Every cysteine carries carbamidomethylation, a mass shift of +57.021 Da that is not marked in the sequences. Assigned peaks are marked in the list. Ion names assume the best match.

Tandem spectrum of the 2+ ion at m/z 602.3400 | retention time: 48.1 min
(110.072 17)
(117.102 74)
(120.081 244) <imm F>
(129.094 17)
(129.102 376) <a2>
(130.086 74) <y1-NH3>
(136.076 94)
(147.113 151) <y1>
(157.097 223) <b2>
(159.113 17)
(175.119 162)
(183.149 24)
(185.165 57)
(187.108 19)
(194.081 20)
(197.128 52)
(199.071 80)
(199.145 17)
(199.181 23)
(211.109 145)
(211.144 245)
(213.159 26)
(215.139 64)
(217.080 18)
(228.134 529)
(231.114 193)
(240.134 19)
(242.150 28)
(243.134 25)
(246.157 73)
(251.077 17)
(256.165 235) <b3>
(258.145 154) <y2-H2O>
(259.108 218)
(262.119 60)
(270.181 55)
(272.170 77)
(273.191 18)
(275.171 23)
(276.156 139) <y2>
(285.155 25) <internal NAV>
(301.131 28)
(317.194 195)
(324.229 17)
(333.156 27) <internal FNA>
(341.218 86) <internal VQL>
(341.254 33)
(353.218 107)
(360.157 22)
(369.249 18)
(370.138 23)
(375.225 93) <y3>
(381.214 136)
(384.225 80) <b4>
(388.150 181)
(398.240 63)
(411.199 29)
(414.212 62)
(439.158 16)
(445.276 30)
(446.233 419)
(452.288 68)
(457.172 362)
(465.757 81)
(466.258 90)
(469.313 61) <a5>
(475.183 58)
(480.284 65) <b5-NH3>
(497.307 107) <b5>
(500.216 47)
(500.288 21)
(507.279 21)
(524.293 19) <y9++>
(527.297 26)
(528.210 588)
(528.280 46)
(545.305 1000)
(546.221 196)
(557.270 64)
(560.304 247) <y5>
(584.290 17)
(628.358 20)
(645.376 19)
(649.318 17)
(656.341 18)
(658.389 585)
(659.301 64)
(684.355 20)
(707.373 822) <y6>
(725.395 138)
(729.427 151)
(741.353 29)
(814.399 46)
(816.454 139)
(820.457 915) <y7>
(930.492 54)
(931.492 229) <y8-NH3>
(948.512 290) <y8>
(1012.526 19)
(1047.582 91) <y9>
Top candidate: GVVQLFNAVQ(+0.98)K, 85%; else GVVQLFN(+0.98)AVQK, 10%
Too few site-determining ions to place the modification firmly.
PTMs: deamidation on Q10 | Calculated mass: 1202.6659 Da | Precursor mass error: -0.4 ppm | Share of listed intensity explained: 38% | Taxon: Homo sapiens | Measured neutral mass: 1202.665 Da

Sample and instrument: Sample species: Homo sapiens. Digest: trypsin. Precursor fragmentation: HCD.